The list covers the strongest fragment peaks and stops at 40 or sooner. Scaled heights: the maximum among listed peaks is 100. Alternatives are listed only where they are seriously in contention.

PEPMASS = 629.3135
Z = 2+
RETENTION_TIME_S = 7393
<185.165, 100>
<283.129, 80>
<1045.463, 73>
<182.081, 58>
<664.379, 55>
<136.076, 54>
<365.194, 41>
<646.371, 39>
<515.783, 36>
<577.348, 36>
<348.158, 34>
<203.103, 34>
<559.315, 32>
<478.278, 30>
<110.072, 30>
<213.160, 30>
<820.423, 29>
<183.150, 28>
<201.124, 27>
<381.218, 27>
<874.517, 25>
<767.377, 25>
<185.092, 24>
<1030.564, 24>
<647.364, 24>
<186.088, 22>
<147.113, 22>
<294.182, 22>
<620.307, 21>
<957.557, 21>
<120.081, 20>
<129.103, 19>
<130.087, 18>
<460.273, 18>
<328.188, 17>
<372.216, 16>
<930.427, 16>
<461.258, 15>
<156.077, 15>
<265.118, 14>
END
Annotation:
ion	m/z
F immonium	120.08
y1-H2O	129.10
y1-NH3	130.09
Y immonium	136.08
y1	147.11
a2	185.17
b2	213.16
b3	328.19
y3-NH3	372.22
y4	460.27
y5	620.31
y6	767.38
y7	930.43
y8	1045.46
Peptide: LVDYFC[Carbamidomethyl]AEIK (confident, 99%)
Modifications: carbamidomethylation on C6 | Molecular formula: C58H88N12O17S | Theoretical neutral mass: 1256.6111 Da | Explained intensity: 35% | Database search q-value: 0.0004 | Protein: Heat shock protein 105 kDa (HSPH1, A0A8V0XZA9) | Residues whose order the peaks leave open: L1-V2, A7-I9

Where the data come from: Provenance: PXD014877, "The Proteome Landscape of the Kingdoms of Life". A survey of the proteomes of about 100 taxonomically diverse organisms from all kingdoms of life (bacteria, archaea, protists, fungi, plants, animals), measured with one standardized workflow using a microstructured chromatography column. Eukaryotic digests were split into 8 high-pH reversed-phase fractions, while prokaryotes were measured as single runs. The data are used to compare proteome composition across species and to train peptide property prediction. The sample: organism: Gallus gallus; fraction: high-pH fraction 7. Digestion enzyme: trypsin. Recorded with HCD fragmentation (instrument: Q Exactive).